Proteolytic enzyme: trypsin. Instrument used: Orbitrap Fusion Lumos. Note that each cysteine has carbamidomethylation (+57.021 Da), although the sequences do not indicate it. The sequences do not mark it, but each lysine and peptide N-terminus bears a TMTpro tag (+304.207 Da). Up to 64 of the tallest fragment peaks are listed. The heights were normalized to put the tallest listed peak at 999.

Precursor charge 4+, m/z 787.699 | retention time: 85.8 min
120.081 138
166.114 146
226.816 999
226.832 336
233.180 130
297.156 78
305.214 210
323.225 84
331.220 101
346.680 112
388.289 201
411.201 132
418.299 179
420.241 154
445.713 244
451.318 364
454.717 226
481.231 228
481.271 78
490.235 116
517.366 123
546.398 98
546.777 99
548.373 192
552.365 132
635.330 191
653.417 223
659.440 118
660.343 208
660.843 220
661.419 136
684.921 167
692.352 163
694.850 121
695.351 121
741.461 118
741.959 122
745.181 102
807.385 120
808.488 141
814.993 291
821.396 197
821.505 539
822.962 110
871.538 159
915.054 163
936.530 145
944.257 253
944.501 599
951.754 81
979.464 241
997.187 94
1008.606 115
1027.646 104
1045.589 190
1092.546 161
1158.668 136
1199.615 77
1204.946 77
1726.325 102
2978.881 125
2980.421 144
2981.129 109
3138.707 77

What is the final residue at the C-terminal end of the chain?
That is lysine (K).

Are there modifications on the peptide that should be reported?
Yes. Mods: deamidation on N1.

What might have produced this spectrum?
N(deam)SQGESALNLSLFLKDPATTK, probability 0.98

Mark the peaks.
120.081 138 imm(F)
166.114 146 ?
226.816 999 ?
226.832 336 ?
233.180 130 ?
297.156 78 ?
305.214 210 intact tag
323.225 84 ?
331.220 101 ?
346.680 112 ?
388.289 201 ?
411.201 132 ?
418.299 179 ?
420.241 154 b1+
445.713 244 ?
451.318 364 y1+
454.717 226 ?
481.231 228 ?
481.271 78 ?
490.235 116 ?
517.366 123 ?
546.398 98 ?
546.777 99 ?
548.373 192 ?
552.365 132 y2+
635.330 191 b3+
653.417 223 y3+
659.440 118 ?
660.343 208 ?
660.843 220 ?
661.419 136 LKD internal
684.921 167 y7++
692.352 163 b4+
694.850 121 ?
695.351 121 ?
741.461 118 y8++
741.959 122 y8++ 13C
745.181 102 ?
807.385 120 ?
808.488 141 FLKD internal
814.993 291 y9++
821.396 197 b5+
821.505 539 y5+
822.962 110 ?
871.538 159 y10++
915.054 163 y11++
936.530 145 y6+
944.257 253 ?
944.501 599 ?
951.754 81 ?
979.464 241 b7+
997.187 94 ?
1008.606 115 ?
1027.646 104 ?
1045.589 190 ?
1092.546 161 b8+
1158.668 136 ?
1199.615 77 ?
1204.946 77 ?
1726.325 102 ?
2978.881 125 ?
2980.421 144 ?
2981.129 109 ?
3138.707 77 ?

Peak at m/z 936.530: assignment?
m/z 936.530 represents y6+, namely the last 6 residues (DPATTK), charge 1+.

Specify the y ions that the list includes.
y1, y2, y3, y5, y6, y7, y8, y9, y10 and y11.

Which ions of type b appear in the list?
b1, b3, b4, b5, b7 and b8.